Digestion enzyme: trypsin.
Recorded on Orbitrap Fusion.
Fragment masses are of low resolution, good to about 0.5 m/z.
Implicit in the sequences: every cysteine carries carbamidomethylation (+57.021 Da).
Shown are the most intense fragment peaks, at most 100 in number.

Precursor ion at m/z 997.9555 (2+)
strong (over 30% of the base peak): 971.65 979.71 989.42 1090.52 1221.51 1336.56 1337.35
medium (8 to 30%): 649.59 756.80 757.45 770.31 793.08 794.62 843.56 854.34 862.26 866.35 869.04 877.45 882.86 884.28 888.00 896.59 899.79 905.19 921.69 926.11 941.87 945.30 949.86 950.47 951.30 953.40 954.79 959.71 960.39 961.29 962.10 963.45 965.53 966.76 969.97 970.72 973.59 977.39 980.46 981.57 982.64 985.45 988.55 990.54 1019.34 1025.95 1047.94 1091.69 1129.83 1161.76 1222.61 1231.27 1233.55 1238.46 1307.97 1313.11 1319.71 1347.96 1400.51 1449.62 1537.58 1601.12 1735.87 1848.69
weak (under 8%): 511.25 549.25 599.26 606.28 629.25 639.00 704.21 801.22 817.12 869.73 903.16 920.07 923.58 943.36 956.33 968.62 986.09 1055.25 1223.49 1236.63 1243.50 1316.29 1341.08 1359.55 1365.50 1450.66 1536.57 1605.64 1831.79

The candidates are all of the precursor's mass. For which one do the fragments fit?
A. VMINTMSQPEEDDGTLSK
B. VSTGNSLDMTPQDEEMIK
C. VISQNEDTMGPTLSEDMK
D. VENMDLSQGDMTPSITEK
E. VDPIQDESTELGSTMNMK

B fits best.

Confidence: 99%
Assigned peaks:
* 854.34 = y15²⁺
* 1090.52 = y9
* 1091.69 = y9 isotope
* 1221.51 = y10
* 1222.61 = y10 isotope
* 1336.56 = y11
* 1449.62 = y12
* 1450.66 = y12 isotope
* 1536.57 = y13
* 1831.79 = b17-NH3
* 1848.69 = b17